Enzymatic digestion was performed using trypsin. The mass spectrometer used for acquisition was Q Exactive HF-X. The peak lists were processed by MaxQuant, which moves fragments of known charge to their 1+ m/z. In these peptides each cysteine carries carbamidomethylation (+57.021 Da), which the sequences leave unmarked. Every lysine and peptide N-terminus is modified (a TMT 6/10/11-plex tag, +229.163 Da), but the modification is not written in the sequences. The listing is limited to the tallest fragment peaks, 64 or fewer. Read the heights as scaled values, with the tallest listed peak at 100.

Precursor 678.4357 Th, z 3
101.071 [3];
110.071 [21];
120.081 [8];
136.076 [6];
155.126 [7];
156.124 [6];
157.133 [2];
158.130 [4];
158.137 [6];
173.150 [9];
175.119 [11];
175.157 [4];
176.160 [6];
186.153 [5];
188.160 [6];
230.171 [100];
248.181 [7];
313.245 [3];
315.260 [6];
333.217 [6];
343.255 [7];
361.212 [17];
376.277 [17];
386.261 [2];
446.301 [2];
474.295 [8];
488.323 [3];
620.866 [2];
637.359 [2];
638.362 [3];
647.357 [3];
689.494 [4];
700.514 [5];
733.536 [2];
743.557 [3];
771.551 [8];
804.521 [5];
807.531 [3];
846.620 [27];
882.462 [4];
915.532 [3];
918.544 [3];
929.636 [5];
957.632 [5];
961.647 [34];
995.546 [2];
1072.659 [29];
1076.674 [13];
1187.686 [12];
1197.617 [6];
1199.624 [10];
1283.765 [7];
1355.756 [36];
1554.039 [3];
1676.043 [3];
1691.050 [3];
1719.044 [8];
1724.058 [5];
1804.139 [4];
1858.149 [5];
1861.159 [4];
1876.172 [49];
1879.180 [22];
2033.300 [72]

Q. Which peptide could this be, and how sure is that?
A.
1. LKAWN(+0.98)DIKK [99%]

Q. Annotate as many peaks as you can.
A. [(230.17, "intact tag"), (315.26, "a1"), (343.26, "b1"), (376.28, "y1"), (700.51, "b2"), (733.54, "y2"), (743.56, "a3"), (771.55, "b3"), (846.62, "y3"), (929.64, "a4"), (957.63, "b4"), (961.65, "y4"), (1072.66, "b5"), (1076.67, "y5"), (1187.69, "b6"), (1691.05, "y8"), (2033.30, "parent")]

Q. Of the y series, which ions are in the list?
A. y1, y2, y3, y4, y5 and y8.

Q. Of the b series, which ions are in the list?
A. b1, b2, b3, b4, b5 and b6.

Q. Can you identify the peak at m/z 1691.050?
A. For m/z 1691.050, the assignment is y8: the last 8 residues (KAWNDIKK), charge 1+.

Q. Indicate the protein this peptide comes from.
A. Large ribosomal subunit protein uL4 (RPL4, P36578), residues 174 to 182.